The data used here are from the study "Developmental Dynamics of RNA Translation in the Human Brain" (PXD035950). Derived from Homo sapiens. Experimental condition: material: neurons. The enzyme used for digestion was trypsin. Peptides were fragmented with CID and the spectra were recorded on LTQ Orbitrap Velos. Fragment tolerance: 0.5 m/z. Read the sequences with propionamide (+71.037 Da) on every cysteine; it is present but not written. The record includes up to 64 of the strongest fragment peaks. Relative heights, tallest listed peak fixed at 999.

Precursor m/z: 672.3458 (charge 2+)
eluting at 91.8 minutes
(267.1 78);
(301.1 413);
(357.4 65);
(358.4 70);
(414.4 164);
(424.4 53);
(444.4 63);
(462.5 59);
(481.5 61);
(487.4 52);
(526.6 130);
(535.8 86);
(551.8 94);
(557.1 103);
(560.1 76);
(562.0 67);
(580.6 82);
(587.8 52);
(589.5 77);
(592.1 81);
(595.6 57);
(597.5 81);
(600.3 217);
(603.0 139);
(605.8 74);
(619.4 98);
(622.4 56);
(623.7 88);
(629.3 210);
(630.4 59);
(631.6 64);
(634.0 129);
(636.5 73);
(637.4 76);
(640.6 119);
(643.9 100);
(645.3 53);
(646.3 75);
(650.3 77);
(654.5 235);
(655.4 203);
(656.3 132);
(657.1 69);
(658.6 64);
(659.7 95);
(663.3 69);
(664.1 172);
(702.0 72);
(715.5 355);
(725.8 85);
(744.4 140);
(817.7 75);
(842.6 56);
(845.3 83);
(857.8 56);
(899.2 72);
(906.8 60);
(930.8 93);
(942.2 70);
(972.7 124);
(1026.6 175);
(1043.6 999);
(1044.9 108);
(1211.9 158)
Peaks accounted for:
ion	m/z
y3	301.1
y4	414.4
y6	629.3
y7	744.4
b3	358.4
b4	487.4
b5	600.3
b6	715.5
b8	930.8
b9	1043.6
b11	1211.9
b9-NH3	1026.6
y6 iso1	630.4
Match: PFLELDTNLPAN [99%]
PTMs: none | Chemical formula: C61H94N14O20 | Precursor error: +0.1 ppm | Bond coverage: 7 of 11 | Peptide ends: one end was not made by the enzyme | Residues whose order the peaks leave open: P1-L3, T7-N8, P10-A11